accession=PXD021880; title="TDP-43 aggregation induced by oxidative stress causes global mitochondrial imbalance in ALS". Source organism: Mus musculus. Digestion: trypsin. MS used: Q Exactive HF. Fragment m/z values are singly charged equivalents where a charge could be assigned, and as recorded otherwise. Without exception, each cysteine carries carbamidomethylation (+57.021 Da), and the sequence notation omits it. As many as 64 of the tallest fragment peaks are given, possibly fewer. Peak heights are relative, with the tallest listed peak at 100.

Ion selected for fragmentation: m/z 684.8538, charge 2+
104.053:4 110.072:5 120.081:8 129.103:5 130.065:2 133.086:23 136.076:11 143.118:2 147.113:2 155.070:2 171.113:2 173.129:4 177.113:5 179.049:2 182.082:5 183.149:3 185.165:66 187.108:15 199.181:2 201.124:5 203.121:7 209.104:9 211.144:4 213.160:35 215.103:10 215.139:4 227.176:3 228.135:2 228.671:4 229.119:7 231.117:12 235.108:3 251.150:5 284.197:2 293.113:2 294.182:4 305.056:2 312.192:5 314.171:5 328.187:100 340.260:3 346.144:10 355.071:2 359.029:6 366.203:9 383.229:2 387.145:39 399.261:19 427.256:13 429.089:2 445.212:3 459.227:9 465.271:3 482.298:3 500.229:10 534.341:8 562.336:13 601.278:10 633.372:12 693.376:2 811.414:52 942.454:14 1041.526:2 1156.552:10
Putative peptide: VLDVMPLTLHAC
Match probability: 99%
Other candidates: n/a
Modifications: only the fixed ones
Theoretical neutral mass: 1367.6941 Da
Precursor mass error: -0.8 ppm
Source protein: ATP-dependent RNA helicase DDX24 (Ddx24, Q9ESV0)
Taxon: Mus musculus
Observed mass: 1367.693 Da
Stretches of unproven order: V1-L2, P6-L7, H10-A11
Matched peaks: b(3) at 328.187, a(2) at 185.165, y(7) at 811.414, y(3) at 387.145, b(2) at 213.160, a(4) at 399.261, int DV-28 at 187.108, y(8) at 942.454, b(4) at 427.256, int PLTLH at 562.336, int PLTLHA at 633.372, int VM at 231.117, y(10) at 1156.552, y(4) at 500.229, int DVM at 346.144, int DV at 215.103, y(5) at 601.278, int HA at 209.104, int LDVM at 459.227, int VM-28 at 203.121, int LD at 229.119, int PLT at 312.192, imm. H at 110.072, int LD-28 at 201.124, int LH at 251.150, int LT at 215.139, imm. M at 104.053, int PLT-18 at 294.182, int PL at 211.144, int PL-28 at 183.149, y(1) at 179.049, y(9) at 1041.526